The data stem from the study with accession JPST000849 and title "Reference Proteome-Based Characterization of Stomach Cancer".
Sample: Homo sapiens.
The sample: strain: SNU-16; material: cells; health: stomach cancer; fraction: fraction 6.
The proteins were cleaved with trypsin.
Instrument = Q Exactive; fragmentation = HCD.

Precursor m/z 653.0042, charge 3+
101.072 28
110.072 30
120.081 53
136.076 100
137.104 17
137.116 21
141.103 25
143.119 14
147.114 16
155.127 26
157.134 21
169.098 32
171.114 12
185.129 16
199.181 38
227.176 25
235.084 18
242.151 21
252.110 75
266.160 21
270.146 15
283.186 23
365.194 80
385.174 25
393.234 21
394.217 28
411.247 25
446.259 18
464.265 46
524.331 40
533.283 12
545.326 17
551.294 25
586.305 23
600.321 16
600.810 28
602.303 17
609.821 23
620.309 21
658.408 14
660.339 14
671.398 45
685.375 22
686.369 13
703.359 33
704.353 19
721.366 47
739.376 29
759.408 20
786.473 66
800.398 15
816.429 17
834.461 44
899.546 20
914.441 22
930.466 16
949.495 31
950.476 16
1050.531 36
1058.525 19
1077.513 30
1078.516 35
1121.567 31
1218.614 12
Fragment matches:
- 155.127: y1 +K[+8.0142]
- 283.186: y2 +Q
- 411.247: y3 +Q
- 524.331: y4 +L
- 671.398: y5 +F
- 834.461: y6 +Y
- 949.495: y7 +D
- 1050.531: y8 +T
- 1121.567: y9 +A
- 1218.614: y10 +P
- 609.821: y10++
- 660.339: y11++ +T
- 252.110: b2 +NH
- 365.194: b3 +L
- 464.265: b4 +V
- 551.294: b5 +S
- 739.376: b7 +ST
- 137.116: y1-H2O
- 266.160: y2-NH3
- 393.234: y3-H2O
- 394.217: y3-NH3
- 600.810: y10-H2O++
- 235.084: b2-NH3
- 446.259: b4-H2O
- 533.283: b5-H2O
- 620.309: b6-H2O
- 721.366: b7-H2O
- 141.103: int PA-CO
- 169.098: int PA
- 242.151: int LQ
- 270.146: int TPA
- 385.174: int PATD
- 101.072: immonium Q
- 110.072: immonium H
- 120.081: immonium F
- 136.076: immonium Y
Putative IDs:
* NHLVSSTPATDYFLQQK[+8.0142] - 99%
Modified residues: a heavy SILAC label on K17
Molecular formula: C81[13C]6H133N21[15N]2O28
Calculated monoisotopic mass: 1955.9832 Da
Precursor error: +3.8 ppm
Matched intensity: 66%
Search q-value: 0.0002
Organism: Homo sapiens
Neutral mass: 1955.991 Da
Order taken from the database: N1-H2